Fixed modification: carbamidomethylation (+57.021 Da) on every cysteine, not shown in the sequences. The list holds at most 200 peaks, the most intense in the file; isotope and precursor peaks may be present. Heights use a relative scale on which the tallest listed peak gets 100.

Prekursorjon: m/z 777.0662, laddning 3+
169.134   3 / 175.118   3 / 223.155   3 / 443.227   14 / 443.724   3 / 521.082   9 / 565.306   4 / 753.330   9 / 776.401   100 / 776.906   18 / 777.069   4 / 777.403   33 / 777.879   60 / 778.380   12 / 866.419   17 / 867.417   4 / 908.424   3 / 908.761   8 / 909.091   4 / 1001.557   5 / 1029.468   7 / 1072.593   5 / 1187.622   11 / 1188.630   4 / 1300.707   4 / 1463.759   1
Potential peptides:
1) HIQCDVLYLDADEEVLLKR 90%
Calculated mass: 2328.1784 Da
Error: -0.7 ppm
Explained intensity: 21%
Backbone bonds with an ion: 7 of 18
Organism: Pseudomonas putida
Neutral mass: 2328.177 Da
Peaks accounted for: 866.42 b7, 1187.62 y10, 753.33 b6, 1029.47 b8, 1072.59 y9, 1001.56 y8, 1188.63 y10+i, 867.42 b7+i, 1300.71 y11, 223.16 a2, 175.12 y1, 1463.76 y12

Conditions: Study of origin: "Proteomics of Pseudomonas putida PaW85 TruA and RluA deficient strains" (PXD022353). Sample: Pseudomonas putida KT2440. Experimental condition: strain: PaW85 (KT2440 isogenic); material: whole cells; genotype: truA deletion; medium: M9 glucose + casamino acids; time: mid-log phase. Protease for the digest: trypsin. Tandem mass spectra were obtained on LTQ Orbitrap XL.